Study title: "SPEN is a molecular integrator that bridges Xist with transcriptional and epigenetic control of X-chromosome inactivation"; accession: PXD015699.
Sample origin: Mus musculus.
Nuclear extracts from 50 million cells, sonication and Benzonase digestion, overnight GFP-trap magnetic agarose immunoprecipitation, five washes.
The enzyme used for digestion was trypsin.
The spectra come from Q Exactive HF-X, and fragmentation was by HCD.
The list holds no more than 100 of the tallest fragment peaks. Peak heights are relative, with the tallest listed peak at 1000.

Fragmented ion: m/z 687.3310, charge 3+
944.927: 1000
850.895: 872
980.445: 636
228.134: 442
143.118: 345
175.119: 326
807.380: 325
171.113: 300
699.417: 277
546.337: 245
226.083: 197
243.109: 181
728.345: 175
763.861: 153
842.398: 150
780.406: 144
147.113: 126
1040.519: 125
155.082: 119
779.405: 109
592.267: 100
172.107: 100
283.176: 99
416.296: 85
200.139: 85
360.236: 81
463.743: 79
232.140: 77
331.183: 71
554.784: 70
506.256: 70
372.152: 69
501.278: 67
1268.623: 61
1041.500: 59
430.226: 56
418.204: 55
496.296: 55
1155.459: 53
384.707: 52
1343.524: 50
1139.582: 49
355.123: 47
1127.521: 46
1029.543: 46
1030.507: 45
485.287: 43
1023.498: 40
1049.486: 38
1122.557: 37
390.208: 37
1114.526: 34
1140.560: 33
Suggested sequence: NQEEYKEVNFM(+15.99)SELRK
Posterior probability: 0.99
Mods: oxidation on M11
Calculated mass: 2058.9681 Da
Precursor mass error: +1.5 ppm
Backbone bonds with an ion: 10 of 15
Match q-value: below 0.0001
Neutral mass: 2058.971 Da
Labelled peaks: b2-NH3+ 226.08 | b2+ 243.11 | y12++ 780.41 | y1+ 147.11 | y8+ 1040.52 | y6+ 779.41 | y3+ 416.30 | y3-NH3++ 200.14 | y7++ 463.74 | b3+ 372.15 | y10+ 1268.62 | y9+ 1139.58 | b3-NH3+ 355.12 | y8-NH3+ 1023.50 | y9-NH3+ 1122.56 | y6++ 390.21